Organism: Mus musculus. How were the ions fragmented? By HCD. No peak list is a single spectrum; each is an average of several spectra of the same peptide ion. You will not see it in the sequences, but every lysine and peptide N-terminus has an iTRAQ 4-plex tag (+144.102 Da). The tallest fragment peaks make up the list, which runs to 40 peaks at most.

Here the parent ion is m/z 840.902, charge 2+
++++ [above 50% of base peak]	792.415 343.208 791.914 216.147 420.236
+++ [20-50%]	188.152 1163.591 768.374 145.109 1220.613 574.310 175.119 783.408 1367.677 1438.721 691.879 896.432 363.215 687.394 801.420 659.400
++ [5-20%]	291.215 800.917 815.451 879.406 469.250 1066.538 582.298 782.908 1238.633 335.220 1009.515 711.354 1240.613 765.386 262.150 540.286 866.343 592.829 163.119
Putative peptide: AFGPGLQGGNAGS(ph)PAR (99%)
Modifications: phosphorylation on S13
Share of listed intensity explained: 81%
Backbone bonds with an ion: 8 of 15
Source protein: Filamin-A (Flna, Q8BTM8)
Location: 1072-1087
Taxon: Mus musculus
Labelled peaks:
| m/z | ion |
|---|---|
| 792.415 | prec-H3PO4 2+ iso1 |
| 343.208 | y3 |
| 791.914 | prec-H3PO4 2+ |
| 216.147 | b1 |
| 420.236 | b3 |
| 188.152 | a1 |
| 1163.591 | y13-H3PO4 |
| 768.374 | y9-H3PO4 |
| 145.109 | intact tag |
| 1220.613 | y14-H3PO4 |
| 574.310 | b5 |
| 175.119 | y1 |
| 1367.677 | y15-H3PO4 |
| 896.432 | y10-H3PO4 |
| 363.215 | b2 |
| 687.394 | b6 |
| 659.400 | a6 |
| 815.451 | b7 |
| 469.250 | y5-H3PO4 |
| 1066.538 | y12-H3PO4 |
| 582.298 | y13-H3PO4 2+ |
| 335.220 | a2 |
| 1009.515 | y11-H3PO4 |
| 711.354 | y8-H3PO4 |
| 1240.613 | b13-H3PO4 |
| 540.286 | y6-H3PO4 |
| 866.343 | y9 |